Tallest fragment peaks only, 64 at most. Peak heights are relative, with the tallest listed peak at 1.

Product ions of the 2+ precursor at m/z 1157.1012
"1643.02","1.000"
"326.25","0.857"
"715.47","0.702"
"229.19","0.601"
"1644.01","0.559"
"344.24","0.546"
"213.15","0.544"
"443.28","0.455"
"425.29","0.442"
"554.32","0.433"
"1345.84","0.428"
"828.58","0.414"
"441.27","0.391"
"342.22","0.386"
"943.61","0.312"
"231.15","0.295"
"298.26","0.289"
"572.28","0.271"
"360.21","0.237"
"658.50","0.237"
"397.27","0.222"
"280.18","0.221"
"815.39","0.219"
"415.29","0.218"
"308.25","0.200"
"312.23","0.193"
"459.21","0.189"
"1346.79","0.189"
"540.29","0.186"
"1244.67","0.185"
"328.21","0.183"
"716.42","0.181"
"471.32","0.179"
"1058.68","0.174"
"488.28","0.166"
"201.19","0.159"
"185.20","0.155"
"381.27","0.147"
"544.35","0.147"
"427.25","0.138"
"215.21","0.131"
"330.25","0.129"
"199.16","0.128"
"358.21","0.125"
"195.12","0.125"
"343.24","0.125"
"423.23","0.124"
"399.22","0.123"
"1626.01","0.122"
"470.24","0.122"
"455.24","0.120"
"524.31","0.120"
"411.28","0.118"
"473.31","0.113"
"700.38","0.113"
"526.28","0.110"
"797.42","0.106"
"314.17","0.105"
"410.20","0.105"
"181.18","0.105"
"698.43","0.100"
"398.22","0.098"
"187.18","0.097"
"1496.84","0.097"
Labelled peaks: 360.21: y3, 488.28: y4, 658.50: y6, 715.47: y7, 828.58: y8, 943.61: y9, 1058.68: y10, 1244.67: y11, 1345.84: y12, 1643.02: y15, 231.15: b2, 344.24: b3, 443.28: b4, 572.28: b5, 229.19: y2-17, 342.22: y3-18, 470.24: y4-18, 471.32: y4-17, 698.43: y7-17, 213.15: b2-18, 326.25: b3-18, 425.29: b4-18, 554.32: b5-18, 415.29: a4, 544.35: a5, 716.42: y7 M+1, 1346.79: y12 M+1, 1644.01: y15 M+1
Candidate sequences: {"ETIVEVPTVTWDDIGGLQNVK": "very strong, 99%"}
PTMs: none | Formula: C103H165N25O35 | Calculated mass: 2312.1900 Da | Mass error: -0.9 ppm | Share of listed intensity explained: 66% | Bonds covered: 14 of 20 | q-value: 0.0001 | Protein match: vesicle-fusing ATPase (409377, A0A7M7GVC8) | Protein positions: 463-483 | Order not fixed by the main ion series: E1-T2, P7-V9, G16-L17, N19-K21

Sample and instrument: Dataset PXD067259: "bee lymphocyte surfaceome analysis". The sample analysed here came from Apis mellifera. Cleavage enzyme: trypsin. Note that the data were acquired on Orbitrap Exploris 240 with HCD fragmentation. Low-resolution MS/MS; allow 0.5 m/z on fragment masses.